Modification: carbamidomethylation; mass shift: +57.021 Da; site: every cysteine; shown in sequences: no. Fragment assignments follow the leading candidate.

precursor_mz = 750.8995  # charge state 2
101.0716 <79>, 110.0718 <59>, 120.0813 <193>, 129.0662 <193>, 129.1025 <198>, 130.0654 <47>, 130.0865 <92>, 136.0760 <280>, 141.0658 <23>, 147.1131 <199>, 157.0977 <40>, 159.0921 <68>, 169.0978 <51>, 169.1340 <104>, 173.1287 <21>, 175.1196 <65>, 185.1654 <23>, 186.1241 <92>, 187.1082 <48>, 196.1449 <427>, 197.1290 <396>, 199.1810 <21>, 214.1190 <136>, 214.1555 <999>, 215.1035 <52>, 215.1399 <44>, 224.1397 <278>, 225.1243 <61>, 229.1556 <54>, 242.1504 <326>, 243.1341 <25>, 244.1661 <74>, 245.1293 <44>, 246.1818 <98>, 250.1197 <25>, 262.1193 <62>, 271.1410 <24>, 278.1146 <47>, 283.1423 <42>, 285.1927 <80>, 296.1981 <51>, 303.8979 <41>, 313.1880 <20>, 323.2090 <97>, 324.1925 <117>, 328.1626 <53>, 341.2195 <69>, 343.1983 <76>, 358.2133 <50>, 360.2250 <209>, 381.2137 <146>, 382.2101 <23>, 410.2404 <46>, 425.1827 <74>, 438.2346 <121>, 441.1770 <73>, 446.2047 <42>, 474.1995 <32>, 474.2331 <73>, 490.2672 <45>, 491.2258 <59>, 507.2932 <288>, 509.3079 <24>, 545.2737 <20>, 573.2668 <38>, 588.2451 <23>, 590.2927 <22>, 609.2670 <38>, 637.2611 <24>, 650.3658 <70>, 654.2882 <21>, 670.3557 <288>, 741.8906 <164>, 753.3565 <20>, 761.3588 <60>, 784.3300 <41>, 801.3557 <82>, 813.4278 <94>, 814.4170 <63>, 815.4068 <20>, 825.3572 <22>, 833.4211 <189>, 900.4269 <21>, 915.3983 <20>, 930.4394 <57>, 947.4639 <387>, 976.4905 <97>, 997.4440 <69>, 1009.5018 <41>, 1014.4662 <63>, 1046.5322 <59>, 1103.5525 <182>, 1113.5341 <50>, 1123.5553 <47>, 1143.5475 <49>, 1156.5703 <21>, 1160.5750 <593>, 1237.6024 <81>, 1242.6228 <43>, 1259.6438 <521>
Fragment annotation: 147.1131 y1 +K, 246.1818 y2 +V, 360.2250 y3 +N, 507.2932 y4 +F, 670.3557 y5 +Y, 833.4211 y6 +Y, 947.4639 y7 +N, 474.2331 y7++, 1046.5322 y8 +V, 1103.5525 y9 +G, 1160.5750 y10 +G, 1259.6438 y11 +V, 242.1504 b2 +QI, 341.2195 b3 +V, 129.1025 y1-H2O, 130.0865 y1-NH3, 229.1556 y2-NH3, 343.1983 y3-NH3, 490.2672 y4-NH3, 930.4394 y7-NH3, 1143.5475 y10-NH3, 1242.6228 y11-NH3, 224.1397 b2-H2O, 225.1243 b2-NH3, 323.2090 b3-H2O, 324.1925 b3-NH3, 381.2137 b4-NH3, 438.2346 b5-NH3, 650.3658 b7-H2O, 813.4278 b8-H2O, 814.4170 b8-NH3, 976.4905 b9-H2O, 1123.5553 b10-H2O, 1237.6024 b11-H2O, 101.0716 a1, 214.1555 a2, 741.8906 prec-H2O++, 157.0977 int. VG, 186.1241 int. VN-CO, 214.1190 int. VN, 250.1197 int. NY-CO, 262.1193 int. FN, 271.1410 int. GVN, 278.1146 int. NY, 313.1880 int. VGGV, 328.1626 int. GGVN, 425.1827 int. YFN, 441.1770 int. NYY, 474.1995 int. YYF, 588.2451 int. NYYF, 120.0813 F immonium, 136.0760 Y immonium
Likeliest peptide: QIVGGVNYYFNVK, almost certain, 99%
Mods: none
Precursor mass error: +4.8 ppm
Matched intensity: 73%
Backbone bonds with an ion: 11 of 12
Measured neutral mass: 1499.784 Da

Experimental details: Source organism: Homo sapiens. Sample conditions: material: stimulated saliva; extract: LysC and trypsin digest; method: nano-LC C18 reversed phase, Q Exactive HF, top12 DDA HCD. The experiment used HCD for fragmentation.